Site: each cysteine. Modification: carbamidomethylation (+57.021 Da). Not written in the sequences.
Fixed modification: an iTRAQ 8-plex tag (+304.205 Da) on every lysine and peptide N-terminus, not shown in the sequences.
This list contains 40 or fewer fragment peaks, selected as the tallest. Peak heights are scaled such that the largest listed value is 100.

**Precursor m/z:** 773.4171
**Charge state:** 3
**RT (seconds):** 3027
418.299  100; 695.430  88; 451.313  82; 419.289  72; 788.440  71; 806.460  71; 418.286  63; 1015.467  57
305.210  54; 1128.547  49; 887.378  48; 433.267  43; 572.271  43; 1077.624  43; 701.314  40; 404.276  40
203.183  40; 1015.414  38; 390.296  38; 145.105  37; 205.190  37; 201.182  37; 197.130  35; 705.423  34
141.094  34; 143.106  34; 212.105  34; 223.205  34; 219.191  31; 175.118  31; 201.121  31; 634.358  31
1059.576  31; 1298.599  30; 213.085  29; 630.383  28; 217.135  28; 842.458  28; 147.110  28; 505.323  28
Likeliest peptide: VTEATITGLIQGEEYSFR
Certainty: fairly confident
Modifications: only the fixed ones | Molecular formula: C96[13C]7H164N25[15N]O34 | Taxon: Felis catus | Observed mass: 2317.229 Da | Residues whose order the peaks leave open: A4-T5, I6-G8, G12-E13, Y15-F17
Identified fragments:
y1: 175.118
y4: 572.271
y5: 701.314
y7: 887.378
y8: 1015.467
y9: 1128.547
b1: 404.276
b2: 505.323
b3: 634.358
b5: 806.460
b8: 1077.624
b5-H2O: 788.440
b8-H2O: 1059.576
tag ion: 305.210

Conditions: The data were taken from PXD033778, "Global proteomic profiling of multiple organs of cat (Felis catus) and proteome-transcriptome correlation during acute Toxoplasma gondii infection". Taxon: Felis catus. Sample conditions: time: 7 days post-infection. The protease here was trypsin. Measured on TripleTOF 5600.